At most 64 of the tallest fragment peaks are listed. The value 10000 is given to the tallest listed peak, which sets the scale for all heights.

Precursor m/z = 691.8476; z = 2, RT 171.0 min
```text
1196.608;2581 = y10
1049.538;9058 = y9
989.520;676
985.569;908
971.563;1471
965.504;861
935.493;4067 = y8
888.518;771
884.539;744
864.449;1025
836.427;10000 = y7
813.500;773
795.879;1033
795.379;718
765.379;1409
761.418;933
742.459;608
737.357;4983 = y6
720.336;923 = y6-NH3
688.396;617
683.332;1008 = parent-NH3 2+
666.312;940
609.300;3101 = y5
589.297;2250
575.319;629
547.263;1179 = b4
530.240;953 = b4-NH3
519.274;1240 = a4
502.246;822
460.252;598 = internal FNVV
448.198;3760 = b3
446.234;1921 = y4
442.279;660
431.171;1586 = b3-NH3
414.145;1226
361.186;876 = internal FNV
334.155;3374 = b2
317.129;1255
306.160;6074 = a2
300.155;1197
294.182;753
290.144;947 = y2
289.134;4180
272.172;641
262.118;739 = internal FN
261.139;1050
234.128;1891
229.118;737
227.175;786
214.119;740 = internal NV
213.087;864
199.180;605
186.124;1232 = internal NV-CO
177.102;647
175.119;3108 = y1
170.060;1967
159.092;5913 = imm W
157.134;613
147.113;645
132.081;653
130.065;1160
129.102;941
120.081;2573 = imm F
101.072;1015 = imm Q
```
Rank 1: WFNVVQYGVDR (high)
PTMs: none; Precursor error: +2.0 ppm; Share of listed intensity explained: 65%; Backbone bonds with an ion: 9 of 10; Residues the ladder does not order: G8-V9
Probable second peptide in the scan: LDALSAAQGLAVVR, 2+, precursor 692.40. Ions: b2 (229.118), b3 (300.155), y7 (742.459), y8 (813.500), y10 (971.563)

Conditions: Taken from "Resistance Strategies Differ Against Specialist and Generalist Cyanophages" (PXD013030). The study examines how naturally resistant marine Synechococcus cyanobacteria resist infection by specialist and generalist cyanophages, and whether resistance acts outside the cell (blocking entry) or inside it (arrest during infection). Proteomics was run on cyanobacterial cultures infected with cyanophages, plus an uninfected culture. enzyme=trypsin. Setup: Q Exactive, HCD.